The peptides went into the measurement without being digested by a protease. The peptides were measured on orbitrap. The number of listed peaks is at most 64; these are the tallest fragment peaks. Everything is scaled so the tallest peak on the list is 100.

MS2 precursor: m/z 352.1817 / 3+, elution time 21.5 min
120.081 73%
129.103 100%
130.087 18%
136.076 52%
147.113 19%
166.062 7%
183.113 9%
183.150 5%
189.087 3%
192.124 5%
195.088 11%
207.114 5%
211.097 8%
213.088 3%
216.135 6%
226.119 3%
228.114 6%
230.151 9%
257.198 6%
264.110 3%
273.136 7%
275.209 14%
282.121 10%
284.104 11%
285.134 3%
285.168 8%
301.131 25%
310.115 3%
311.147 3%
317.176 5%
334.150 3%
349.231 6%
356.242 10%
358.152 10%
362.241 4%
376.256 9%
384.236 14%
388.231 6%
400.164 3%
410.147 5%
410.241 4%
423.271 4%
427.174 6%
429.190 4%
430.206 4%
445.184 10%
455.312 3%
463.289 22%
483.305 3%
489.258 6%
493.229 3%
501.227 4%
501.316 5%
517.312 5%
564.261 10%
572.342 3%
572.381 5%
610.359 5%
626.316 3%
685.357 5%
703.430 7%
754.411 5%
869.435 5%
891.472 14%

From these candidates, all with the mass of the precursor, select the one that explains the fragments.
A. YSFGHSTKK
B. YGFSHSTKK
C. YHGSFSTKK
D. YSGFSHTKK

Option C: YHGSFSTKK.

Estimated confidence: almost certain
Fragment assignments:
m/z 147.113: y1
m/z 275.209: y2
m/z 376.256: y3
m/z 463.289: y4
m/z 610.359: y5
m/z 754.411: y7
m/z 891.472: y8
m/z 301.131: b2
m/z 358.152: b3
m/z 445.184: b4
m/z 129.103: y1-H2O
m/z 130.087: y1-NH3
m/z 257.198: y2-H2O
m/z 427.174: b4-H2O
m/z 273.136: a2
m/z 189.087: int(ST)
m/z 195.088: int(HG)
m/z 230.151: int(TK)
m/z 264.110: int(HGS-H2O)
m/z 282.121: int(HGS)
m/z 429.190: int(HGSF)
m/z 120.081: imm. F
m/z 136.076: imm. Y